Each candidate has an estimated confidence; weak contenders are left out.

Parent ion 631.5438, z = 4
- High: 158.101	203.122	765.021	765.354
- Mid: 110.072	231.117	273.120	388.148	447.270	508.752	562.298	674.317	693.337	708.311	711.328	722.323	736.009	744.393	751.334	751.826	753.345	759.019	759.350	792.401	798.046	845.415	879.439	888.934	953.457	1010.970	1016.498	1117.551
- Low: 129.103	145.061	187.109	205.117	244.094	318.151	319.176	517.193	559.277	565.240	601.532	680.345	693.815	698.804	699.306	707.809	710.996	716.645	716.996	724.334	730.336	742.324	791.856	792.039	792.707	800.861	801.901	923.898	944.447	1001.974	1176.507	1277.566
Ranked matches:
#1 MVSGQDESSDKEITHSVMDSGRK - 0.99
Modifications: none; Molecular formula: C100H167N31O41S2; Theoretical neutral mass: 2522.1377 Da; Error: +3.3 ppm; Intensity explained: 74%; Backbone bonds with an ion: 18 of 22; Precursor neutral mass: 2522.146 Da; Order not fixed by the main ion series: E12-I13, S20-K23
Assigned peaks: immonium H = 110.072; y1-H2O+ = 129.103; internal-SG = 145.061; internal-VS = 187.109; a2+ = 203.122; b2+ = 231.117; internal-QD = 244.094; internal-SGQ = 273.120; b3+ = 318.151; internal-SGQD = 388.148; y4+ = 447.270; y9++ = 508.752; y10++ = 559.277; y5+ = 562.298; y18+++ = 674.317; y12++ = 680.345; y6+ = 693.337; y19+++ = 716.996; y20+++ = 736.009; y13++ = 744.393; y21+++ = 765.021; y21+++ iso1 = 765.354; y7+ = 792.401; y22+++ = 798.046; y14++ = 801.901; y15++ = 845.415; y8+ = 879.439; y16++ = 888.934; y17-H2O++ = 944.447; y17++ = 953.457; y18++ = 1010.970; y9+ = 1016.498; y10+ = 1117.551

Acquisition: Species of origin: Homo sapiens. Proteolysis was carried out with trypsin. The spectra were recorded with HCD fragmentation.